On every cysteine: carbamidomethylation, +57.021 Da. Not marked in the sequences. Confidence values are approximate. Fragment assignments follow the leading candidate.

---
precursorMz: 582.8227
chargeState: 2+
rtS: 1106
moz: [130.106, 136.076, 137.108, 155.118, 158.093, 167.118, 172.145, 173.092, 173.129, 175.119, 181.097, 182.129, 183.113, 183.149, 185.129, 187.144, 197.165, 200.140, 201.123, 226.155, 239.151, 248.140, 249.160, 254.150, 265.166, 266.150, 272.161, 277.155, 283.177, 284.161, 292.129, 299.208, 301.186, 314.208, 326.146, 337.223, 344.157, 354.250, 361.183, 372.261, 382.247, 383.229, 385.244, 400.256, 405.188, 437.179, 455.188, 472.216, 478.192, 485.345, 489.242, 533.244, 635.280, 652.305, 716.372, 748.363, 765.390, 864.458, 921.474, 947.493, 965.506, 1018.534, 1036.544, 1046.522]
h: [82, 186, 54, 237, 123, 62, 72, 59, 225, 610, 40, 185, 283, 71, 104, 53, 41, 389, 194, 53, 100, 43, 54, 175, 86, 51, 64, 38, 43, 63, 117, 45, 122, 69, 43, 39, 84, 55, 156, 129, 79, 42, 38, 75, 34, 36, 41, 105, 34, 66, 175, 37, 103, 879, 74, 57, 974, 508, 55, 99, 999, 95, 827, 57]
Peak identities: 175.119 (y1), 361.183 (y3), 489.242 (y4), 652.305 (y5), 765.390 (y6), 864.458 (y7), 965.506 (y8), 1036.544 (y9), 200.140 (b2), 301.186 (b3), 400.256 (b4), 158.093 (y1-NH3), 344.157 (y3-NH3), 472.216 (y4-NH3), 635.280 (y5-NH3), 748.363 (y6-NH3), 947.493 (y8-H2O), 1018.534 (y9-H2O), 182.129 (b2-H2O), 183.113 (b2-NH3), 283.177 (b3-H2O), 284.161 (b3-NH3), 382.247 (b4-H2O), 383.229 (b4-NH3), 172.145 (a2), 372.261 (a4), 173.092 (AT internal), 173.129 (TV-CO internal), 201.123 (TV internal), 249.160 (IY-CO internal), 254.150 (ATV-H2O internal), 272.161 (ATV internal), 277.155 (IY internal), 292.129 (YQ internal), 314.208 (TVI internal), 385.244 (ATVI internal), 478.192 (YQGE internal), 136.076 (imm. Y)
Proposed sequence: KATVIYQGER [0.99]
Matched intensity: 84%; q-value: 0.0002; From protein: Beta-2-glycoprotein 1 (APOH, F6Z041); Residues: 270-279; Organism: Equus caballus; Precursor neutral mass: 1163.631 Da; Order not fixed by the main ion series: G8-E9

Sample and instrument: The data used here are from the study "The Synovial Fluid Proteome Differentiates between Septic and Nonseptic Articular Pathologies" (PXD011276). The sample material stems from Equus caballus. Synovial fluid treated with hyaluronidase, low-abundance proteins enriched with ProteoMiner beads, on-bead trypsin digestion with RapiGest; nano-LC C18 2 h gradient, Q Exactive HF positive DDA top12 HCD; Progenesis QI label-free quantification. Sample conditions: material: synovial fluid; health: osteoarthritis; extract: ProteoMiner low-abundance protein enrichment, on-bead tryptic digest. The digest was prepared with trypsin.